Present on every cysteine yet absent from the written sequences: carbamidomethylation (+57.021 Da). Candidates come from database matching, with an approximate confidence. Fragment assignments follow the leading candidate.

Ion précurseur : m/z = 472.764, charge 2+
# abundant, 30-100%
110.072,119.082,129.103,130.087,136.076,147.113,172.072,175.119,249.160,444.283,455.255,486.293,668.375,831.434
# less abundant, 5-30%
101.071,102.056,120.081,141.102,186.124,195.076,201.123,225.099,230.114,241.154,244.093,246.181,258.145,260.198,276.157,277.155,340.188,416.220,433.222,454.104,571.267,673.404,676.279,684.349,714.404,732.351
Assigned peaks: {"y(1)": 147.113, "y(2)": 246.181, "y(4)": 444.283, "y(6)": 668.375, "y(7)": 831.434, "y(7)²⁺": 416.220, "b(2)": 277.155, "y(1)-H2O": 129.103, "y(1)-NH3": 130.087, "a(2)": 249.160, "internal-TV": 201.123, "internal-SH": 225.099, "imm(H)": 110.072, "imm(Y)": 136.076}
Match: LYSHPTVK [0.98]
Mods: none
Calculated mass: 943.5127 Da
Bond coverage: 5 of 7
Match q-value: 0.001
Observed mass: 943.513 Da
Residues the ladder does not order: S3-H4, P5-T6

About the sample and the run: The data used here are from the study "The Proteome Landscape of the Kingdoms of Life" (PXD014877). Digest: trypsin. The instrument was Q Exactive, and the fragmentation method was HCD.